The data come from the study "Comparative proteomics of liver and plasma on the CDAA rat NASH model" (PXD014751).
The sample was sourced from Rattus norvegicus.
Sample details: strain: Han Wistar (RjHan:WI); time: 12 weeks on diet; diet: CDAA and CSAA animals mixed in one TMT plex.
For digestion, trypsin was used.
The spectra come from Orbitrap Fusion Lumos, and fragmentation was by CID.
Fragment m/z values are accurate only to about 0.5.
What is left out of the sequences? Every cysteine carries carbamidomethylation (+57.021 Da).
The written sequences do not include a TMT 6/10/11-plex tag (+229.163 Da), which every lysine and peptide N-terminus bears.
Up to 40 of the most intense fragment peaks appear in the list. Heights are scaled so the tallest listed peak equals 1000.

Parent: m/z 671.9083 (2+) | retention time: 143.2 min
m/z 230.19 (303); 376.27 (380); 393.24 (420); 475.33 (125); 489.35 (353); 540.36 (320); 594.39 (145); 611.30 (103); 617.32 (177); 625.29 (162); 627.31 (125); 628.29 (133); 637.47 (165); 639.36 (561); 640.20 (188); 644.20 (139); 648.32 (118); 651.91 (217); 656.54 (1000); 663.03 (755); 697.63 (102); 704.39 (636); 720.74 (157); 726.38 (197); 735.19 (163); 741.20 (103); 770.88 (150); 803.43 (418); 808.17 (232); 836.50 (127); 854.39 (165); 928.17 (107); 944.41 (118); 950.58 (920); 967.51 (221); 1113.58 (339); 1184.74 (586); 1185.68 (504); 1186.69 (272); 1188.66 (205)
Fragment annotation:
mz,ion
376.27,y1 +K
489.35,y2 +L
617.32,y3 +Q
704.39,y4 +S
803.43,y5 +V
950.58,y6 +F
393.24,b1 +Y
540.36,b2 +F
639.36,b3 +V
726.38,b4 +S
854.39,b5 +Q
967.51,b6 +L
836.50,b5-H2O
611.30,a3
663.03,parent-H2O²⁺
640.20,b3+i
Best hit: YFVSQLK - 99%
Elemental formula: C59[13C]8H105N11[15N]2O15; Precursor error: -3.1 ppm; Matched intensity: 51%; Backbone bonds with an ion: 6 of 6; Measured neutral mass: 1341.802 Da; Termini: one end was not made by the enzyme